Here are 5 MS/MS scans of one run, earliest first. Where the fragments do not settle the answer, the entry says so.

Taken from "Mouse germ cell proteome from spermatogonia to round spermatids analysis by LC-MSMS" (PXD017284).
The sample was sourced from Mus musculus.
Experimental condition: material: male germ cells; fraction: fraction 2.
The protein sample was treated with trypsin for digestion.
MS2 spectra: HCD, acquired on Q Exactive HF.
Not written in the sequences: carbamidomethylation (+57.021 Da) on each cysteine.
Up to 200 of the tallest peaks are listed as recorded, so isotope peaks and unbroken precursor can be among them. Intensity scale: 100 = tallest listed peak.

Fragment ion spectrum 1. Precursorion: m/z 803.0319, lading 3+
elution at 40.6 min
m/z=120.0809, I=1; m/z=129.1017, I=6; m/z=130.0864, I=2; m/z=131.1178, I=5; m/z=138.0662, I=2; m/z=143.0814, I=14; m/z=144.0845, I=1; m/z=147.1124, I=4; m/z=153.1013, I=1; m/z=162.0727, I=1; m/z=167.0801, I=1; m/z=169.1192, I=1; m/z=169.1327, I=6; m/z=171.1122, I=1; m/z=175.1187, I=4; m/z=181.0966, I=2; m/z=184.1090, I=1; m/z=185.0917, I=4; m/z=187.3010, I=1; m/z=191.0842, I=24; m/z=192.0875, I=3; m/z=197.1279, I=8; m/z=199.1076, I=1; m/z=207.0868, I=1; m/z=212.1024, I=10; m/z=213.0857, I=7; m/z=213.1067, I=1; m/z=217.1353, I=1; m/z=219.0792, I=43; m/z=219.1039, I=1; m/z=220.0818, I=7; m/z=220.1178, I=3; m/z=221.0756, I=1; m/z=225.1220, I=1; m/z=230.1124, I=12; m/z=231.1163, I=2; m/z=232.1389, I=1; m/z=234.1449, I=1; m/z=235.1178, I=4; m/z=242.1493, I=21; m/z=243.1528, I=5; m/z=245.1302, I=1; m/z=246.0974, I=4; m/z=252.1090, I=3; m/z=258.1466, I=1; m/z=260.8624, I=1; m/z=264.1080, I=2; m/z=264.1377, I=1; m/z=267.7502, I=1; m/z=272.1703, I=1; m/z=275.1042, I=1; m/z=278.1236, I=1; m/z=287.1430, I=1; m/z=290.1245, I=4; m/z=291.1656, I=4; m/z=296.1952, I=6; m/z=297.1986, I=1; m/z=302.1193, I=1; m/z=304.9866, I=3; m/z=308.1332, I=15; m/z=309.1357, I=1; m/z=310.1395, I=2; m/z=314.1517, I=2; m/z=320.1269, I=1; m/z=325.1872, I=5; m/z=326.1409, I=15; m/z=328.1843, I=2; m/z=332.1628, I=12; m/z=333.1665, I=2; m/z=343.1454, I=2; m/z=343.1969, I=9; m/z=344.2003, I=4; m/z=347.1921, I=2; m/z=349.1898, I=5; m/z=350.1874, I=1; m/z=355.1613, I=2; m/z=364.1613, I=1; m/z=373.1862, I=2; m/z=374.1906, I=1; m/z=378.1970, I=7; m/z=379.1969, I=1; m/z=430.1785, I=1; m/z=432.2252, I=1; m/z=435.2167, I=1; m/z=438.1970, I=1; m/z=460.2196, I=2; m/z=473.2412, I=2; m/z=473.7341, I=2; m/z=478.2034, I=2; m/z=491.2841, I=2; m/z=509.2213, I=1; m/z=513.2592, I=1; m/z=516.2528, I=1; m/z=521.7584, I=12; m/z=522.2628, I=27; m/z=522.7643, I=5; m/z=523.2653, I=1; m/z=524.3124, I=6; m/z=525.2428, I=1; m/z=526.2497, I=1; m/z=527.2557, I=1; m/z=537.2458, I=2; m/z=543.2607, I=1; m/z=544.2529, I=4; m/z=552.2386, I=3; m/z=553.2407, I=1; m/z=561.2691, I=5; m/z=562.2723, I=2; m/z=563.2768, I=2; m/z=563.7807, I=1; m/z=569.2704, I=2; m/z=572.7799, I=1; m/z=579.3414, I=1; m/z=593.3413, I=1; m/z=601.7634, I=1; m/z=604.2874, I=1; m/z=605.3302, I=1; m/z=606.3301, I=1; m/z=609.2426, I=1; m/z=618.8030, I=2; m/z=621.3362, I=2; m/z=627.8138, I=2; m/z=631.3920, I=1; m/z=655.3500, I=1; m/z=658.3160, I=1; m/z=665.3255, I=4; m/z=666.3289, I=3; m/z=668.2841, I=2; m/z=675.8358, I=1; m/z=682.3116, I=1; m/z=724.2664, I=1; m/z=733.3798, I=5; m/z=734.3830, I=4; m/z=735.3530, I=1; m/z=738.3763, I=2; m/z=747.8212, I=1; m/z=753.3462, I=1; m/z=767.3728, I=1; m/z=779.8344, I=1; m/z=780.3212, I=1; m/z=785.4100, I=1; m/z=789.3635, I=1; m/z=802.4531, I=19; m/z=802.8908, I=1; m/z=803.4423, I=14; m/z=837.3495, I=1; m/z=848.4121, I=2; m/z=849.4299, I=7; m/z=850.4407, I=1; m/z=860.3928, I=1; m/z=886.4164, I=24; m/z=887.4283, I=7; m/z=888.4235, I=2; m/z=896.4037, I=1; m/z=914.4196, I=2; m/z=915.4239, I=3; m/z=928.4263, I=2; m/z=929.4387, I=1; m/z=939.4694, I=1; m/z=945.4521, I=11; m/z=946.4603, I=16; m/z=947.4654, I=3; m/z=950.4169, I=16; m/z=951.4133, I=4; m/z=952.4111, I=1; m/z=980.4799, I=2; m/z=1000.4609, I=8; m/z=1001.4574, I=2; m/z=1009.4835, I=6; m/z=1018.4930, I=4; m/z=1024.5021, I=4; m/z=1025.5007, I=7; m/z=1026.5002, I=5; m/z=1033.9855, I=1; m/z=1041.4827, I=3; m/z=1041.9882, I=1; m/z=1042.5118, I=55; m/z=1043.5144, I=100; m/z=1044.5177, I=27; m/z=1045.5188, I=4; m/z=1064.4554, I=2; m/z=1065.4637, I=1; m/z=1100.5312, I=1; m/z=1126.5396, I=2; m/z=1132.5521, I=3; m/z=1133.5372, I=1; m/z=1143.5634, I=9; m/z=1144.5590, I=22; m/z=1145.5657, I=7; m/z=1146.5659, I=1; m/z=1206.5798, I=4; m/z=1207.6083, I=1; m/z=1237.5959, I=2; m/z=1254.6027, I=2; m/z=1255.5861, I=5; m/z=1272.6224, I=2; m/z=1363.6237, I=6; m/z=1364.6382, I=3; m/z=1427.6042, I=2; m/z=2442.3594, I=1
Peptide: TSHPVVIDMPEHNPGQMGGTM(ox)R - fair; else TSHPVVIDMPEHNPGQM(ox)GGTMR - speculative
Organism: Mus musculus
Fragment ions (first sequence): 522.2628 [b5]; 886.4164 [y9-64]; 950.4169 [y9]; 308.1332 [b3-18]; 326.1409 [b3]; 212.1024 [b4^2]; 1000.4609 [y10-64]; 849.4299 [b8]; 1009.4835 [y19-64^2]; 1206.5798 [b11]; 951.4133 [y9+i]; 175.1187 [y1]; 1041.4827 [y19^2]; 1064.4554 [y10]; 537.2458 [y5]; 1001.4574 [y10-64+i]; 621.3362 [b6]; 1427.6042 [y13]; 980.4799 [b9]; 668.2841 [y6]; 850.4407 [b8+i]; 789.3635 [y8-64]; 1041.9882 [y19^2+i]; 952.4111 [y9+2i]; 837.3495 [y15^2]; 604.2874 [y6-64]; 779.8344 [y14^2]; 523.2653 [b5+i]; 1065.4637 [y10+i]; 593.3413 [a6]; 309.1357 [b3-18+i]
Probable second peptide in the scan: SMLQTPPDQNLSGSK, 2+, precursor 801.89. Ions: 147.1124 [y1]; 219.0792 [b2]; 234.1449 [y2]; 291.1656 [y3]; 332.1628 [b3]; 378.1970 [y4]; 460.2196 [b4]; 491.2841 [y5]; 561.2691 [b5]; 733.3798 [y7]; 848.4121 [y8]; 1042.5118 [y10]; 1143.5634 [y11]

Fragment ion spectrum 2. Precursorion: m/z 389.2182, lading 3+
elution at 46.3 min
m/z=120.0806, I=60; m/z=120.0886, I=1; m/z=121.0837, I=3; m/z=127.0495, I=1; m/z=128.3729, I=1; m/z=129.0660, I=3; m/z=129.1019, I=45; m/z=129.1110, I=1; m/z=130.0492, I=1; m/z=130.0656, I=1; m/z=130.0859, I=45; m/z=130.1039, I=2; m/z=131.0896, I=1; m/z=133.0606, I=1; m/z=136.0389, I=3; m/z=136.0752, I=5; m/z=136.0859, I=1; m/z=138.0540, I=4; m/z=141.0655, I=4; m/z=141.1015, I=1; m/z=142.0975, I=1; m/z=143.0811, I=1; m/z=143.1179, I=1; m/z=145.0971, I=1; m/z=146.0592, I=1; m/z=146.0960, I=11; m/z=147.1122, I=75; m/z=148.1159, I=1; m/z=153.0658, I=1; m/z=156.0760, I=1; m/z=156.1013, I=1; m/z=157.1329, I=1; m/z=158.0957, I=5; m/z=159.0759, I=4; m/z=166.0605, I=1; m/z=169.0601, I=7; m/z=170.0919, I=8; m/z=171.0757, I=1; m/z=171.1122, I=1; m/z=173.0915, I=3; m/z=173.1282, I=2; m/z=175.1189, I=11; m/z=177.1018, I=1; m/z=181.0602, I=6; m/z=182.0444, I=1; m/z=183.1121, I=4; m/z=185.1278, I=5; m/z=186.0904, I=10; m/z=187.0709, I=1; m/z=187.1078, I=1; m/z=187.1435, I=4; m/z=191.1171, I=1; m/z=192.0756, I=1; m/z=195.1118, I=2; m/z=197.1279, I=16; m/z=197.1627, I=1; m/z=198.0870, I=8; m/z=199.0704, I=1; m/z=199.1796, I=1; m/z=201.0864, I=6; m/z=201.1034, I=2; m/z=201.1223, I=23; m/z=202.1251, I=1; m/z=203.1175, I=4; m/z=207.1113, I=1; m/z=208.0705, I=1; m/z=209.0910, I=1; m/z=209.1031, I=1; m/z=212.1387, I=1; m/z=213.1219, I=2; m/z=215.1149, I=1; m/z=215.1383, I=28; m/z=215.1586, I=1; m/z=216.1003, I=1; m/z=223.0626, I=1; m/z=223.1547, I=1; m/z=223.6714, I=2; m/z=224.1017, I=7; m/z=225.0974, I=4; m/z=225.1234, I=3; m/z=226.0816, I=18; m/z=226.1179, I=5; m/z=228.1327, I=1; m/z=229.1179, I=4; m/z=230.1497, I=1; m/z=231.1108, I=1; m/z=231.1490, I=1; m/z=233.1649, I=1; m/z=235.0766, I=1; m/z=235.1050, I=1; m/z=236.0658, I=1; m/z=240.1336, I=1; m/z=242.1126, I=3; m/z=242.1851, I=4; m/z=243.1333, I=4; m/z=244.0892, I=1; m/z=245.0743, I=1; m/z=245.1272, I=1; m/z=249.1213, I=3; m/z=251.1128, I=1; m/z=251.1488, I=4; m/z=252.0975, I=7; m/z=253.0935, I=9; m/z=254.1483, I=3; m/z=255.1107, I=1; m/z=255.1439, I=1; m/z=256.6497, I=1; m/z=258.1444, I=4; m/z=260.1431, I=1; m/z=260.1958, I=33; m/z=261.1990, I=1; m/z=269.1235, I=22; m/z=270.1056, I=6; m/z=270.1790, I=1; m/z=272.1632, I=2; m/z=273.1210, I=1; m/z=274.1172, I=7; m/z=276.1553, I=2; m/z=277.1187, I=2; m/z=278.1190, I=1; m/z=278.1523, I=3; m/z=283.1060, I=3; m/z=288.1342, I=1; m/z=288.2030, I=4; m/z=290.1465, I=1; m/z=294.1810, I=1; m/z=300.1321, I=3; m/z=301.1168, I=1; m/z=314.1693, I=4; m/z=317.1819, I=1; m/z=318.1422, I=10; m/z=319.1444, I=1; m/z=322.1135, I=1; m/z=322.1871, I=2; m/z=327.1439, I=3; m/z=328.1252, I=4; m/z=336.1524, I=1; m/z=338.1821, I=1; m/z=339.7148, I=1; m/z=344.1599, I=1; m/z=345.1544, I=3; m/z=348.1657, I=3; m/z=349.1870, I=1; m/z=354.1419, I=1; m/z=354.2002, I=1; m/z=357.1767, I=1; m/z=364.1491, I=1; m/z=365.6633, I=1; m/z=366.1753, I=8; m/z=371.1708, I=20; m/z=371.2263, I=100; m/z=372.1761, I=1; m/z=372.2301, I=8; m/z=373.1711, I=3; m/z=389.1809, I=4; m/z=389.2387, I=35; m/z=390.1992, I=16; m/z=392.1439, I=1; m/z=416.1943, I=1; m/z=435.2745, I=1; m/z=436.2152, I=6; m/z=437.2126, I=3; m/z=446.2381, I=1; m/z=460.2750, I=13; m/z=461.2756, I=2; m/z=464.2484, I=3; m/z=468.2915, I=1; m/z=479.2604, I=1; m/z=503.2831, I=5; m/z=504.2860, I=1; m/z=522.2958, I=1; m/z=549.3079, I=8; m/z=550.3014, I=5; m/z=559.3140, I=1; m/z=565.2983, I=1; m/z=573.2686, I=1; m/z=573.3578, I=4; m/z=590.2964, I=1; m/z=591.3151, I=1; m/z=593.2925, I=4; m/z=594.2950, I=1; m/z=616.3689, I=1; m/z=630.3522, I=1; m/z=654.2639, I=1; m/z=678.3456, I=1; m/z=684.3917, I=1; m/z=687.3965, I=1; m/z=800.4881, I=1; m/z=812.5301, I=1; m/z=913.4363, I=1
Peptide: KTSFEIAELK - firm
Modifications: none
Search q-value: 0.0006
Organism: Mus musculus
Residues the ladder does not order: K1-T2, A7-E8
Fragment ions: 371.2263 [y3-18]; 147.1122 [y1]; 120.0806 [immonium F]; 130.0859 [y1-17]; 129.1019 [y1-18]; 260.1958 [y2]; 215.1383 [internal-EI-28]; 390.1992 [internal-FEI]; 460.2750 [y4]; 318.1422 [internal-TSF-18]; 372.2301 [y3-18+i]; 201.0864 [internal-AE]; 185.1278 [internal-IA]; 593.2925 [b5]; 573.3578 [y5]; 243.1333 [internal-EI]; 314.1693 [internal-EIA]; 242.1851 [y2-18]; 121.0837 [immonium F+i]; 464.2484 [b4]; 249.1213 [internal-FE-28]; 173.0915 [internal-AE-28]; 225.1234 [internal-EI-18]; 213.1219 [b2-17]; 461.2756 [y4+i]; 277.1187 [internal-FE]; 261.1990 [y2+i]; 207.1113 [internal-SF-28]; 317.1819 [b3]; 148.1159 [y1+i]; 212.1387 [b2-18]; 157.1329 [internal-IA-28]; 230.1497 [b2]; 594.2950 [b5+i]; 446.2381 [b4-18]; 235.1050 [internal-SF]; 364.1491 [internal-SFE]; 684.3917 [y6-18]; 565.2983 [a5]; 319.1444 [internal-TSF-18+i]; 131.0896 [y1-17+i]; 336.1524 [internal-TSF]; 278.1190 [internal-FE+i]

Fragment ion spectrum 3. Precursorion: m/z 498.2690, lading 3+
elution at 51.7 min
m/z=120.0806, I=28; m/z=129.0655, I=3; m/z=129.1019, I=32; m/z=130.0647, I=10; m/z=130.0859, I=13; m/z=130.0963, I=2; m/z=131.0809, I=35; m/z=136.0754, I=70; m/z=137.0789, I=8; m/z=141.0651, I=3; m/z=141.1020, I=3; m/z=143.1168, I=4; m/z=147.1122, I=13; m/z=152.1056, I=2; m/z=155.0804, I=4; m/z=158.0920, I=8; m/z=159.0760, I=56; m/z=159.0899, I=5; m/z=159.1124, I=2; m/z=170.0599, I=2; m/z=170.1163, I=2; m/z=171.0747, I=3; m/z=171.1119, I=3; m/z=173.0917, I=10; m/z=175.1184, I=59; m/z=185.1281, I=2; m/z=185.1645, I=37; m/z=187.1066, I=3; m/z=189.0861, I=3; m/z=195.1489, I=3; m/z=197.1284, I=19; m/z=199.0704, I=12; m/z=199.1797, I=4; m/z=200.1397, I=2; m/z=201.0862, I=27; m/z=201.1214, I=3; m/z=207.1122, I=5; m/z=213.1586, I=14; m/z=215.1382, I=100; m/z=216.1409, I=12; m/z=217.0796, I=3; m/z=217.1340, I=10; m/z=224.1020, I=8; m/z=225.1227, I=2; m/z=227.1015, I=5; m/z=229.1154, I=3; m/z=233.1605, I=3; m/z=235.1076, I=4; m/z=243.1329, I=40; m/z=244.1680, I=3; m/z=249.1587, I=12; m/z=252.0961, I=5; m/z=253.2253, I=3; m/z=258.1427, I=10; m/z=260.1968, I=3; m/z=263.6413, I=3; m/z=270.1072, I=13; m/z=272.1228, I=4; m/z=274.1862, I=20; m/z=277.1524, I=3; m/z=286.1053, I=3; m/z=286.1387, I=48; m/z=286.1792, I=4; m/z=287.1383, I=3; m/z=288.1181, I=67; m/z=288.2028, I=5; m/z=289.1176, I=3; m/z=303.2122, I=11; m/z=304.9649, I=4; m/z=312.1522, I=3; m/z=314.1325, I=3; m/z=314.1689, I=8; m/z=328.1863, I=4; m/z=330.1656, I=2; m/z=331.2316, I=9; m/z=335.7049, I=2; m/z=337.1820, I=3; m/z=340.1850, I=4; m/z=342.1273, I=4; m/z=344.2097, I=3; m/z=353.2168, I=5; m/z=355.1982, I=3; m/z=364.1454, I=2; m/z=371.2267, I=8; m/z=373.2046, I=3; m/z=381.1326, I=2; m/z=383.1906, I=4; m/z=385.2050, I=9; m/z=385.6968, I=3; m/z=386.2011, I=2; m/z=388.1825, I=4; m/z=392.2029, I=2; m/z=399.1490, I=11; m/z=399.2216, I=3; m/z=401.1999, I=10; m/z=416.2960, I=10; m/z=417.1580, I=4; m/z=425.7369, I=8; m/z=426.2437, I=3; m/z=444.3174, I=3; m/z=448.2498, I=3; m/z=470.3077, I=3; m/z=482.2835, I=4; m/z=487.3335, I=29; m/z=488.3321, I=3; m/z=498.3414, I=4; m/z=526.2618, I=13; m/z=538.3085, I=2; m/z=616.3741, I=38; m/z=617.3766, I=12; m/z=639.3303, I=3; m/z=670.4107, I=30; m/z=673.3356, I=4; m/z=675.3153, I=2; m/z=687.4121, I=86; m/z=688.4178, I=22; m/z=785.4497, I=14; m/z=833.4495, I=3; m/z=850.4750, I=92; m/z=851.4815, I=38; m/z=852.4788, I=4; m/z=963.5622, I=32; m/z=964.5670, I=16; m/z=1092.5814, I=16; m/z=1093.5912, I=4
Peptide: LESAELYAEAIKR - firm
Modifications: none
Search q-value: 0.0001
Organism: Mus musculus
Residues the ladder does not order: L1-E2
Fragment ions: 215.1382 [a2]; 850.4750 [y7]; 687.4121 [y6]; 136.0754 [immonium Y]; 288.1181 [internal-ESA]; 175.1184 [y1]; 159.0760 [internal-SA]; 243.1329 [b2]; 851.4815 [y7+i]; 616.3741 [y5]; 131.0809 [internal-SA-28]; 963.5622 [y8]; 487.3335 [y4]; 201.0862 [internal-AE]; 688.4178 [y6+i]; 964.5670 [y8+i]; 270.1072 [internal-ESA-18]; 216.1409 [a2+i]; 249.1587 [internal-LY-28]; 199.0704 [internal-ES-18]; 617.3766 [y5+i]; 303.2122 [y2]; 173.0917 [internal-AE-28]; 401.1999 [b4]; 416.2960 [y3]; 385.2050 [internal-AEAI]; 425.7369 [y7^2]; 314.1689 [internal-AEL]; 137.0789 [immonium Y+i]; 158.0920 [y1-17]; 207.1122 [internal-YA-28]; 482.2835 [y8^2]; 235.1076 [internal-YA]; 272.1228 [internal-AEA]; 417.1580 [internal-ESAE]; 383.1906 [b4-18]; 852.4788 [y7+2i]; 833.4495 [y7-17]; 244.1680 [y4^2]; 277.1524 [internal-LY]; 189.0861 [internal-ES-28]; 217.0796 [internal-ES]; 373.2046 [a4]; 141.0651 [internal-SA-18]; 344.2097 [y6^2]; 470.3077 [y4-17]; 488.3321 [y4+i]; 312.1522 [b3-18]; 185.1281 [internal-AI]; 330.1656 [b3]; 200.1397 [y3-17^2]; 225.1227 [b2-18]

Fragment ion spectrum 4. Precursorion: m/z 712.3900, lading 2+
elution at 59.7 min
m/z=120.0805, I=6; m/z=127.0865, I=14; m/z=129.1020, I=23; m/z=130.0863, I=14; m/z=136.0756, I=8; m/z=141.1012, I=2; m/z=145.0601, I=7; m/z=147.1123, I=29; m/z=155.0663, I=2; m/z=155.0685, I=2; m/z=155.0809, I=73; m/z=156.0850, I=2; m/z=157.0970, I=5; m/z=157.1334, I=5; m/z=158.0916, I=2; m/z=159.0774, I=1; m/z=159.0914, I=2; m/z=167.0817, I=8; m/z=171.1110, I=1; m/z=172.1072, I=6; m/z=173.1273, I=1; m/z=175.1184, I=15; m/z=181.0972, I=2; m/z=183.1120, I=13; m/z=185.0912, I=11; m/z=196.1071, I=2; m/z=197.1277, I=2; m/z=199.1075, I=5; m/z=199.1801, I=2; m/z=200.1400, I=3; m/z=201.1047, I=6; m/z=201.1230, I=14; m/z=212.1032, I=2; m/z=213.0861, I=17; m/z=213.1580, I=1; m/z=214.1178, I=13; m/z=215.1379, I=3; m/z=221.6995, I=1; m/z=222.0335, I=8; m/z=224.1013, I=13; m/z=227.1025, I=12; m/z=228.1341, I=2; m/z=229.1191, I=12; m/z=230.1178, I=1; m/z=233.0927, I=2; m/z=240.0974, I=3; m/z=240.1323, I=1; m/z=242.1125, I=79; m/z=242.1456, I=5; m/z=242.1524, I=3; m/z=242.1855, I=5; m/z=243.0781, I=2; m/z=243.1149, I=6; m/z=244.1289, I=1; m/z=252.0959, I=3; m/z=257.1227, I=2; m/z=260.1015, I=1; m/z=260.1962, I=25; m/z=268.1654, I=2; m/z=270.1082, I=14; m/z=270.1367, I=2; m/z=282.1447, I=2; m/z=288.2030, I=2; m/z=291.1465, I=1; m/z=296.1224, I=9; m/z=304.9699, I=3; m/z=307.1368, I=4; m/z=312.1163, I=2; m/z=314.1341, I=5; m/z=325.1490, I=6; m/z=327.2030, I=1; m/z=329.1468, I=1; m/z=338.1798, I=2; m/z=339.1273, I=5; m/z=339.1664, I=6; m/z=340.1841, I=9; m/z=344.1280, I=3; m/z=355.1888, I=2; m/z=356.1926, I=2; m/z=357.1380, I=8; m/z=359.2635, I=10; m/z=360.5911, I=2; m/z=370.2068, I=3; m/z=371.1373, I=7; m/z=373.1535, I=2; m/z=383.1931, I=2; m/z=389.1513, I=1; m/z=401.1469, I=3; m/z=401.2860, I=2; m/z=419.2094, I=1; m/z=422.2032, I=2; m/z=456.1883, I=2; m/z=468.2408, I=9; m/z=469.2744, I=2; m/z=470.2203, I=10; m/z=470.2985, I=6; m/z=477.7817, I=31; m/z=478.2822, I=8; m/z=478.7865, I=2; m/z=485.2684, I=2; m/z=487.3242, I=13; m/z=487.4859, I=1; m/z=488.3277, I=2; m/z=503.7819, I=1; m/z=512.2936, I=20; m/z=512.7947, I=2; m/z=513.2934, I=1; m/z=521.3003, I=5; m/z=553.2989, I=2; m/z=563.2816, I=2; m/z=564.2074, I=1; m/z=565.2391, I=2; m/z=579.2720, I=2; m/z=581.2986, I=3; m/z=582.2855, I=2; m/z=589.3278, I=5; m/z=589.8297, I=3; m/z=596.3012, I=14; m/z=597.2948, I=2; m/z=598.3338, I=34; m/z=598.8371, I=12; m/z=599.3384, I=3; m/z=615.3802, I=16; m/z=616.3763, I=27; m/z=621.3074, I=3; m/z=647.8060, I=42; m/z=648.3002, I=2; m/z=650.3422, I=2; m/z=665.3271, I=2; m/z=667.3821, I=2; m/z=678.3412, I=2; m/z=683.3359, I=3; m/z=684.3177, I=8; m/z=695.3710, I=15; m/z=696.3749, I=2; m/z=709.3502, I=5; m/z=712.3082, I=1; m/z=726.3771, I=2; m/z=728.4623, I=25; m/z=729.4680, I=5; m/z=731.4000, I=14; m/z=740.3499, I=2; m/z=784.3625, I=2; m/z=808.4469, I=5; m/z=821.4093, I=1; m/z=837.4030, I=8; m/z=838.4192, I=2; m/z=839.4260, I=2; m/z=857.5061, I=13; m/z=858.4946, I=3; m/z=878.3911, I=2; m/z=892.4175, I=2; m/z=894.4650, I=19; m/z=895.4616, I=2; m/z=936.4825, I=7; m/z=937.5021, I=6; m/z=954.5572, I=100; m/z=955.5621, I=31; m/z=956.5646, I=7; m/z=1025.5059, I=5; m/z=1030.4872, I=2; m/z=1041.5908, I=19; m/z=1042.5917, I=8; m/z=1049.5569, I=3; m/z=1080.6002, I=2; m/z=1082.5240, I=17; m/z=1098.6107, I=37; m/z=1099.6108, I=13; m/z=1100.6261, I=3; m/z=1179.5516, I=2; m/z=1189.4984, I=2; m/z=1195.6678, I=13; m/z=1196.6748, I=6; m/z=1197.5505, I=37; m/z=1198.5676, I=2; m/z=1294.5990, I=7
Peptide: LDPGSPELQQVLK - firm
Modifications: none
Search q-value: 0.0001
Organism: Mus musculus
Residues the ladder does not order: L1-D2
Fragment ions: 954.5572 [y8]; 242.1125 [internal-PGS]; 1098.6107 [y10]; 598.3338 [y11^2]; 955.5621 [y8+i]; 477.7817 [y8^2]; 147.1123 [y1]; 728.4623 [y6]; 260.1962 [y2]; 129.1020 [y1-18]; 512.2936 [y9-18^2]; 1041.5908 [y9]; 615.3802 [y5]; 695.3710 [internal-PELQQV]; 130.0863 [y1-17]; 596.3012 [internal-PELQQ]; 270.1082 [internal-DPG]; 201.1230 [a2]; 1099.6108 [y10+i]; 1195.6678 [y11]; 224.1013 [internal-PGS-18]; 857.5061 [y7]; 487.3242 [y4]; 229.1191 [b2]; 598.8371 [y11^2+i]; 470.2203 [b5]; 359.2635 [y3]; 296.1224 [internal-SPE-18]; 468.2408 [internal-PELQ]; 340.1841 [internal-PEL]; 357.1380 [internal-DPGS]; 478.2822 [y8^2+i]; 1042.5917 [y9+i]; 956.5646 [y8+2i]; 470.2985 [y4-17]; 1196.6748 [y11+i]; 339.1664 [internal-PGSP]; 589.3278 [y11-18^2]; 729.4680 [y6+i]; 314.1341 [internal-SPE]; 242.1855 [y2-18]; 521.3003 [y9^2]; 589.8297 [y11-18^2+i]; 599.3384 [y11^2+2i]; 370.2068 [internal-LQQ]; 356.1926 [internal-QQV]; 512.7947 [y9-18^2+i]; 696.3749 [internal-PELQQV+i]; 469.2744 [y8-17^2]; 478.7865 [y8^2+2i]; 383.1931 [b4]; 1080.6002 [y10-18]; 488.3277 [y4+i]; 513.2934 [y9-18^2+2i]

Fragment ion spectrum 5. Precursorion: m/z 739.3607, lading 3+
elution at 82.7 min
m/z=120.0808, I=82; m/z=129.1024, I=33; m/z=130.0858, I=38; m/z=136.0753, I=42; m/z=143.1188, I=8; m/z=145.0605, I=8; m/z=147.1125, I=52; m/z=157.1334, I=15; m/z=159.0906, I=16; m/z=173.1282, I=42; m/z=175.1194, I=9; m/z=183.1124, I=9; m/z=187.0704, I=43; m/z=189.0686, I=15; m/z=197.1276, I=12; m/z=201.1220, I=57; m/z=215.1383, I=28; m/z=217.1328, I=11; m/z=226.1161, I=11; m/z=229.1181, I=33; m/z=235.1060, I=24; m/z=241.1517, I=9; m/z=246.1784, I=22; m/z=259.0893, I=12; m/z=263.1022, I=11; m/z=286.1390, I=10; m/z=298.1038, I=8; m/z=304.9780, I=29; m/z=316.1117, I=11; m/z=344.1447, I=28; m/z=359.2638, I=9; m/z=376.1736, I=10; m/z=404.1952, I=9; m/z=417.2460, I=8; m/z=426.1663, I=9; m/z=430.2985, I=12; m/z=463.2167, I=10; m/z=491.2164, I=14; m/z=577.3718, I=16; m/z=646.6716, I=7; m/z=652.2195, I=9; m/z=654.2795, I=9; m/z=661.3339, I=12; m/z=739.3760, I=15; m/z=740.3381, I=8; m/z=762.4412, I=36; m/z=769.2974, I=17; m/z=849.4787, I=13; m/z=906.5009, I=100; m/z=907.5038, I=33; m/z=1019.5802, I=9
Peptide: VEDFYDIGEELGSGQFAIVK - firm
Modifications: none
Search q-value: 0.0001
Organism: Mus musculus
Residues the ladder does not order: V1-E2, I7-E10, G14-Q15
Fragment ions: 906.5009 [y9]; 120.0808 [immonium F]; 201.1220 [a2]; 147.1125 [y1]; 187.0704 [internal-GE]; 136.0753 [immonium Y]; 130.0858 [y1-17]; 762.4412 [y7]; 907.5038 [y9+i]; 129.1024 [y1-18]; 229.1181 [b2]; 344.1447 [b3]; 235.1060 [internal-DF-28]; 246.1784 [y2]; 769.2974 [b6]; 577.3718 [y5]; 491.2164 [b4]; 849.4787 [y8]; 259.0893 [internal-EE]; 430.2985 [y4]; 263.1022 [internal-DF]; 316.1117 [internal-GEE]; 463.2167 [a4]; 286.1390 [internal-DIG]; 654.2795 [b5]; 426.1663 [internal-DFY]; 359.2638 [y3]; 1019.5802 [y10]; 145.0605 [internal-GS]; 298.1038 [internal-GEE-18]